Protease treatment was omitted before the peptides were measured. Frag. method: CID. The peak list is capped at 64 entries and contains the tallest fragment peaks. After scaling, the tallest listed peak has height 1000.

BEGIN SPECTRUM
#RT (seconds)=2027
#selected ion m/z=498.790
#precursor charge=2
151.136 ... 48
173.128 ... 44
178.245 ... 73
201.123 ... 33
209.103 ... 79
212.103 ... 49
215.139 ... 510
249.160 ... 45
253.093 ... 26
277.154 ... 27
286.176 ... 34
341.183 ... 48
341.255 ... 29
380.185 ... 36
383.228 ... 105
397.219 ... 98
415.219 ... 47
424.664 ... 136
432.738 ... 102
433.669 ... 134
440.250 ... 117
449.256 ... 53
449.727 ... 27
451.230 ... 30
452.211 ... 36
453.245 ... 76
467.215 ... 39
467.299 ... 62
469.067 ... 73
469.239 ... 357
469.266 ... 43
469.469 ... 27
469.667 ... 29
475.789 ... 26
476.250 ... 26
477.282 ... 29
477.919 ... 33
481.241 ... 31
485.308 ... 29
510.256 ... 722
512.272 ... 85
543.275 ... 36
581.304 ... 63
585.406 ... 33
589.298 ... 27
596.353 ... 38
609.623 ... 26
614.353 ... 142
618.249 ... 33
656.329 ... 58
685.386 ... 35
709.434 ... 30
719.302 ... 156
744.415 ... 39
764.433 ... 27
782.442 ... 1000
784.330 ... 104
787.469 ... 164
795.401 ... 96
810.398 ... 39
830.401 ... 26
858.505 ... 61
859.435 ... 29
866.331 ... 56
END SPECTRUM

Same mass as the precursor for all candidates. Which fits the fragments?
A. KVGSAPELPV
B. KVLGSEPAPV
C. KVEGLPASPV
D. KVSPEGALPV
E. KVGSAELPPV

Candidate B: KVLGSEPAPV. Matching b and y ions: 3 for A, 10 for B, 3 for C, 3 for D and 4 for E.

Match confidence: confident, 99%
Ion assignments: 215.14 y2; 286.18 y3; 341.26 b3; 383.23 y4; 440.25 b9(2+); 467.30 b5-H2O; 485.31 b5; 512.27 y5; 614.35 b6; 656.33 y7; 764.43 b8-H2O; 782.44 b8